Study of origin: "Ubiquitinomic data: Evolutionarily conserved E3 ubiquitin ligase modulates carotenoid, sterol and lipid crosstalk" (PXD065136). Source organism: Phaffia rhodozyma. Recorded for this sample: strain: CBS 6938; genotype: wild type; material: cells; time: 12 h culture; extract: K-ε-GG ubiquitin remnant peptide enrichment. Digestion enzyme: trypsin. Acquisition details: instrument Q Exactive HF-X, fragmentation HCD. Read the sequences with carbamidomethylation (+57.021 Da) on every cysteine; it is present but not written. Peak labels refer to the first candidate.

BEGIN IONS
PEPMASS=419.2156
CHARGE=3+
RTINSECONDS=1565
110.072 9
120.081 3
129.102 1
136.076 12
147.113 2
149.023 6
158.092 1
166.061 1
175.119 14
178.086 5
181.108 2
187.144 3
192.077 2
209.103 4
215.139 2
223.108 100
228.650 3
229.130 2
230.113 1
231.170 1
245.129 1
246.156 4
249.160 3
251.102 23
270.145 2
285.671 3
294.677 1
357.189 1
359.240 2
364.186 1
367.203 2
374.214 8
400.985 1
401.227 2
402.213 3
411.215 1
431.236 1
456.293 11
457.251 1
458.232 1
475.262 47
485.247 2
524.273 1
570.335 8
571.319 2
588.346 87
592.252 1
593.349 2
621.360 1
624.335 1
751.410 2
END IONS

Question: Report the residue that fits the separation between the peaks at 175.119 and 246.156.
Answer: The match is alanine (A): gap 71.037, residue mass 71.037.

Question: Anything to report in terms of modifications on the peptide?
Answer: None.

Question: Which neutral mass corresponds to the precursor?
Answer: Take the m/z, subtract 1.00728, multiply what remains by 3, and you get 1254.625 Da.

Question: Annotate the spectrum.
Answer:
* 175.119 = y1
* 246.156 = y2
* 359.240 = y3
* 456.293 = y4
* 228.650 = y4^2
* 593.349 = y5
* 524.273 = y9^2
* 209.103 = b2
* 158.092 = y1-NH3
* 229.130 = y2-NH3
* 181.108 = a2
* 110.072 = imm. H
* 120.081 = imm. F
* 136.076 = imm. Y

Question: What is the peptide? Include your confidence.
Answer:
1. AHSGFYHPIAR | 99%

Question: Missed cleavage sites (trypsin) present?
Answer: The peptide contains none.